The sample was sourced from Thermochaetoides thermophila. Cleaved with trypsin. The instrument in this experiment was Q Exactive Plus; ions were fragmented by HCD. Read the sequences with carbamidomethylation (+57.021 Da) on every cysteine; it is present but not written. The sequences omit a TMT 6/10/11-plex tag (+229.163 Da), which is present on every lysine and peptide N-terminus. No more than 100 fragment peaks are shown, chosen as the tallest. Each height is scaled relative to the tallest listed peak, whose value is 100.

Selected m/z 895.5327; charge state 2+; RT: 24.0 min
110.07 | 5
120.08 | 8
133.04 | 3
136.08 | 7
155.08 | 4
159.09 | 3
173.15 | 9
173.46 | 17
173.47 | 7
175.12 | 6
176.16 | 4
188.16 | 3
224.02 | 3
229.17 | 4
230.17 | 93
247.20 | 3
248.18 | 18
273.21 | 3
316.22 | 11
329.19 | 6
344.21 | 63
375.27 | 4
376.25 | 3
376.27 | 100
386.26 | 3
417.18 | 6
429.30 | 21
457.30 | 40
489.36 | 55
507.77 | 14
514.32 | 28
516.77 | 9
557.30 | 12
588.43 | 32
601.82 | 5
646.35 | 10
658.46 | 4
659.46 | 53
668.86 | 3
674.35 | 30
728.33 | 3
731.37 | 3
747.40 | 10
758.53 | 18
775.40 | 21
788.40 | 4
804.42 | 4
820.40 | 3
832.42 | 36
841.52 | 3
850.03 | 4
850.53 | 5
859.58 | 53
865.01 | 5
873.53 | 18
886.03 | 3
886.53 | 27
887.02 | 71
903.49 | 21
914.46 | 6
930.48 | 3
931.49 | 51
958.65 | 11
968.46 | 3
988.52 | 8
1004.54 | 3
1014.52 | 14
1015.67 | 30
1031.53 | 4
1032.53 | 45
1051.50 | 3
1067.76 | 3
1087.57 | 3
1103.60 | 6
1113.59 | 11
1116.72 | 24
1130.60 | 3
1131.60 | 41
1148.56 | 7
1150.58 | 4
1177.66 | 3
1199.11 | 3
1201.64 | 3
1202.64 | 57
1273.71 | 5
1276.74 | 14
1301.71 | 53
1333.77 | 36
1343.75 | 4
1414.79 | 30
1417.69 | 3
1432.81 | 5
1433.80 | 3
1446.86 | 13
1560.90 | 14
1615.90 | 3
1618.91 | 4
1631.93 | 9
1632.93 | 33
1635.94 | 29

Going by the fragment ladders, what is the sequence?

The uncharged mass of the precursor at m/z 895.5327 (2+) is 1789.051 Da.

y series, read from the C-terminus, starting from water plus a proton (19.018):
y1 376.27: +357.25 = K(+229.16)
y2 489.36: +113.09 = L/I
y3 588.43: +99.07 = V
y4 659.46: +71.03 = A
y5 758.53: +99.07 = V
y6 859.58: +101.05 = T
y7 958.65: +99.07 = V
y8 1015.67: +57.02 = G
y9 1116.72: +101.05 = T
y10 1276.74: +160.02 = C(+57.02)
y11 1333.77: +57.03 = G
y12 1446.86: +113.09 = L/I
From the final y ion to the full peptide (MH+): 343.20 = N with the terminal +229.16

Start at 1.007 (a proton) and follow the b series from the N-terminus:
b1 344.21: +343.20 = N with the terminal +229.16
b2 457.30: +113.09 = L/I
b3 514.32: +57.02 = G
b4 674.35: +160.03 = C(+57.02)
b5 775.40: +101.05 = T
b6 832.42: +57.02 = G
b7 931.49: +99.07 = V
b8 1032.53: +101.04 = T
b9 1131.60: +99.07 = V
b10 1202.64: +71.04 = A
b11 1301.71: +99.07 = V
b12 1414.79: +113.08 = L/I
Beyond the last b ion, up to the whole peptide (MH+, less water): 357.26 = K(+229.16)

The peptide NLGCTGVTVAVIK is the match, with a theoretical mass of 1789.054 Da. Caveat: nothing in these steps tells L from I.

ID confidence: firm
Labelled peaks: 133.04 imm. C(cam) | 230.17 intact tag | 316.22 a1 | 344.21 b1 | 376.27 y1 | 429.30 a2 | 457.30 b2 | 489.36 y2 | 514.32 b3 | 588.43 y3 | 646.35 a4 | 659.46 y4 | 674.35 b4 | 747.40 a5 | 758.53 y5 | 775.40 b5 | 804.42 a6 | 832.42 b6 | 859.58 y6 | 886.53 precursor-H2O++ | 887.02 precursor-NH3++ | 903.49 a7 | 914.46 b7-NH3 | 931.49 b7 | 958.65 y7 | 1004.54 a8 | 1014.52 b8-H2O | 1015.67 y8 | 1032.53 b8 | 1103.60 a9 | 1113.59 b9-H2O | 1116.72 y9 | 1131.60 b9 | 1202.64 b10 | 1273.71 a11 | 1276.74 y10 | 1301.71 b11 | 1333.77 y11 | 1414.79 b12 | 1446.86 y12